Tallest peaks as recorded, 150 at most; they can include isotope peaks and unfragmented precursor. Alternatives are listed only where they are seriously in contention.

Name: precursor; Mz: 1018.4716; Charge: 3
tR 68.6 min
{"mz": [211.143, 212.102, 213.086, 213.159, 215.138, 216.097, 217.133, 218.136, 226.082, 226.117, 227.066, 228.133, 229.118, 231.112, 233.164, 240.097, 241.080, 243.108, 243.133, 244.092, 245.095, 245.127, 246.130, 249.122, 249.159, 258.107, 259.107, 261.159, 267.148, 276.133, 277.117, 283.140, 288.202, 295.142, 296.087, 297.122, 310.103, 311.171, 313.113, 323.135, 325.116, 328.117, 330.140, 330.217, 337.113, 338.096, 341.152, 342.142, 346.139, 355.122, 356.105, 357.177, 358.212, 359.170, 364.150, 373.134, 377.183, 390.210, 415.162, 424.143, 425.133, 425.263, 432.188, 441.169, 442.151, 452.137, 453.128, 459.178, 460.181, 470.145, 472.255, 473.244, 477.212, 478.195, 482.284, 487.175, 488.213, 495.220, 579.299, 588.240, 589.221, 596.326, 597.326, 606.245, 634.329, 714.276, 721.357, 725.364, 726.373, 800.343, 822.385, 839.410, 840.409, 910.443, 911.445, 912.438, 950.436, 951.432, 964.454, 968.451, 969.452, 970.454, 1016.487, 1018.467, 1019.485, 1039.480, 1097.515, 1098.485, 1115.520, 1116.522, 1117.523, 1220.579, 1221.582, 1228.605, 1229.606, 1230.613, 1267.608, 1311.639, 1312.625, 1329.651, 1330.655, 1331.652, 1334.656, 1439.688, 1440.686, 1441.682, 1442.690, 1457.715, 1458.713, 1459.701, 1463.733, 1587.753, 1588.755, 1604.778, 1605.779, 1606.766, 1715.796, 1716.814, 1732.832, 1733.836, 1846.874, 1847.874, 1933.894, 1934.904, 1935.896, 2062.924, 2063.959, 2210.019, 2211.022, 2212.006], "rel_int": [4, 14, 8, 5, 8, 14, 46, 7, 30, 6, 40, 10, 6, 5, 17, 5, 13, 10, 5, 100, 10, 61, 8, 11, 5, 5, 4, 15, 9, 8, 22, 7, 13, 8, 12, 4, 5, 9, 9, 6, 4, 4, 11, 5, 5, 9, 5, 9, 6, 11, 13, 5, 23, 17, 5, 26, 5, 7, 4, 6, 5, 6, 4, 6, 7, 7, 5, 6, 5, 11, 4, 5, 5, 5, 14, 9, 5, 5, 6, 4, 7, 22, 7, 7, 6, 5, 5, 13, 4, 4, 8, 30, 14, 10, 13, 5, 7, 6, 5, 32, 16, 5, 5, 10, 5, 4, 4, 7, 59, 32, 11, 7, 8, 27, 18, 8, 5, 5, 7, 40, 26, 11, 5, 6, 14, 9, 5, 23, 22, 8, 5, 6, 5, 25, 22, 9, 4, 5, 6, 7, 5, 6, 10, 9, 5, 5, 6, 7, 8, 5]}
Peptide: DQENPFIFESNQFQTLFENENGHIR
Match confidence: 0.99
PTMs: none
Elemental formula: C135H193N37O45
Calculated mass: 3052.3951 Da
Mass error: -0.7 ppm
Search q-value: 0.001
Termini: one end was not made by the enzyme
Stretches of unproven order: D1-Q2, P5-I7, F8-E9, I24-R25
Explained peaks: 212.10 is int(NP), 215.14 is int(TL), 216.10 is a(2)+, 217.13 is int(PF-CO), 218.14 is int(PF-CO) isotope, 226.08 is b(2)-H2O+, 227.07 is b(2)-NH3+, 233.16 is int(FI-CO), 240.10 is int(QE-H2O), 243.11 is int(NQ), 244.09 is b(2)+, 245.10 is b(2)+ isotope, 245.13 is int(PF), 246.13 is int(PF) isotope, 249.12 is int(FE-CO), 258.11 is int(QE), 259.11 is int(FE-H2O), 261.16 is int(FI), 276.13 is int(QF), 277.12 is int(FE), 288.20 is y(2)+, 330.14 is int(SNQ), 346.14 is int(FES-H2O), 355.12 is b(3)-H2O+, 356.11 is b(3)-NH3+, 358.21 is int(PFI), 359.17 is int(NPF), 364.15 is int(FES), 373.13 is b(3)+, 377.18 is int(FQT), 425.26 is y(3)+, 470.15 is b(4)-NH3+, 472.26 is int(NPFI), 478.20 is int(FESN), 482.28 is y(4)+, 487.18 is b(4)+, 488.21 is int(ENPF), 579.30 is y(5)-NH3+, 596.33 is y(5)+, 597.33 is y(5)+ isotope, 714.28 is b(6)-NH3+, 721.36 is int(PFIFES), 725.36 is y(6)+, 726.37 is y(6)+ isotope, 822.39 is y(7)-NH3+, 839.41 is y(7)+, 840.41 is y(7)+ isotope, 950.44 is y(8)-H2O+, 951.43 is y(8)-H2O+ isotope, 968.45 is y(8)+, 969.45 is y(8)+ isotope, 970.45 is y(8)+ 2nd isotope, 1018.47 is prec+++, 1097.52 is y(9)-H2O+, 1098.49 is y(9)-NH3+, 1115.52 is y(9)+, 1116.52 is y(9)+ isotope, 1117.52 is y(9)+ 2nd isotope, 1228.61 is y(10)+, 1229.61 is y(10)+ isotope, 1230.61 is y(10)+ 2nd isotope, 1311.64 is y(11)-H2O+, 1312.63 is y(11)-NH3+, 1329.65 is y(11)+, 1330.66 is y(11)+ isotope, 1331.65 is y(11)+ 2nd isotope, 1439.69 is y(12)-H2O+, 1440.69 is y(12)-NH3+, 1441.68 is y(12)-NH3+ isotope, 1442.69 is y(12)-NH3+ 2nd isotope, 1457.72 is y(12)+, 1458.71 is y(12)+ isotope, 1587.75 is y(13)-NH3+, 1588.76 is y(13)-NH3+ isotope, 1604.78 is y(13)+, 1605.78 is y(13)+ isotope, 1715.80 is y(14)-NH3+, 1732.83 is y(14)+, 1733.84 is y(14)+ isotope, 1846.87 is y(15)+, 1847.87 is y(15)+ isotope, 1933.89 is y(16)+, 1934.90 is y(16)+ isotope, 1935.90 is y(16)+ 2nd isotope, 2210.02 is y(18)+, 2211.02 is y(18)+ isotope

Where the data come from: Digestion enzyme: trypsin. Fragmentation was carried out by HCD.